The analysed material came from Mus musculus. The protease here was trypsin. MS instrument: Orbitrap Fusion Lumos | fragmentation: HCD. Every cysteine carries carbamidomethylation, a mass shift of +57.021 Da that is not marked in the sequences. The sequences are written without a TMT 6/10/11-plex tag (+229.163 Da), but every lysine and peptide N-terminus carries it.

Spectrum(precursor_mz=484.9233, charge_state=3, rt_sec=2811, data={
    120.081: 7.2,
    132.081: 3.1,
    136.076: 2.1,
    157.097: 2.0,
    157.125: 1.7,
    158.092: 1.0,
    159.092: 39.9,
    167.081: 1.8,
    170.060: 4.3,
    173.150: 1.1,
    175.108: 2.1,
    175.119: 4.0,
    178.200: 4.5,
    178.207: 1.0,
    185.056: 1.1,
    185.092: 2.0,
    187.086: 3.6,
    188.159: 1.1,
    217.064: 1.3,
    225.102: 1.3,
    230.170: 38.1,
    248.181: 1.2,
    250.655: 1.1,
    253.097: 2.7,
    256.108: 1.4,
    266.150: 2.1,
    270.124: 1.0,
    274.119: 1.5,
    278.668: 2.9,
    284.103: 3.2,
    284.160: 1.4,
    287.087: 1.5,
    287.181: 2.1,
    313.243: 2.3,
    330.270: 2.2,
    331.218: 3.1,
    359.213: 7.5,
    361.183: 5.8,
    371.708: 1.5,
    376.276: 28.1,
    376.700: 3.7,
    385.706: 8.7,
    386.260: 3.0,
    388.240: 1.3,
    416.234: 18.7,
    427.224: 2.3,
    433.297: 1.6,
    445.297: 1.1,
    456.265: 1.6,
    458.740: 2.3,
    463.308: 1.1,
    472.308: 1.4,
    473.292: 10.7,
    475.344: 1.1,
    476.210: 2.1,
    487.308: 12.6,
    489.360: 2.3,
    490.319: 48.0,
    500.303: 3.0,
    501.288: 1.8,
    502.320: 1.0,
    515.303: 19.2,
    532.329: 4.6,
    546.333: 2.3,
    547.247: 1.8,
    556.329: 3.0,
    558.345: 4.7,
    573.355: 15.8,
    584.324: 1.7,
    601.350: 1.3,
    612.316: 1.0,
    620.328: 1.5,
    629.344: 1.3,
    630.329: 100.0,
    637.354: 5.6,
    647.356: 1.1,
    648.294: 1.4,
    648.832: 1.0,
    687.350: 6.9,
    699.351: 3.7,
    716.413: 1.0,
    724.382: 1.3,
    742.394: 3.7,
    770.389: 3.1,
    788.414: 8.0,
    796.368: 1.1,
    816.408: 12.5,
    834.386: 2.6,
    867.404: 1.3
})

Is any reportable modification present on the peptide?
Yes. To be listed: oxidation on M6.

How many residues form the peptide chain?
8 residues long.

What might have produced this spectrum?
- EGVDWM(ox)NK | 99%

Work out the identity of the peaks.
157.10 = GV internal, 159.09 = W immonium, 230.17 = cleaved tag, 331.22 = a1, 359.21 = b1, 376.28 = y1, 388.24 = a2, 416.23 = b2, 472.31 = y2-H2O, 473.29 = y2-NH3, 487.31 = a3, 490.32 = y2, 515.30 = b3, 573.36 = y3-CH4SO, 612.32 = b4-H2O, 620.33 = y3-NH3, 630.33 = b4, 637.35 = y3, 788.41 = a5, 816.41 = b5

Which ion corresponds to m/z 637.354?
mz=637.354; ion=y3; description=the last 3 residues (MNK), charge 1+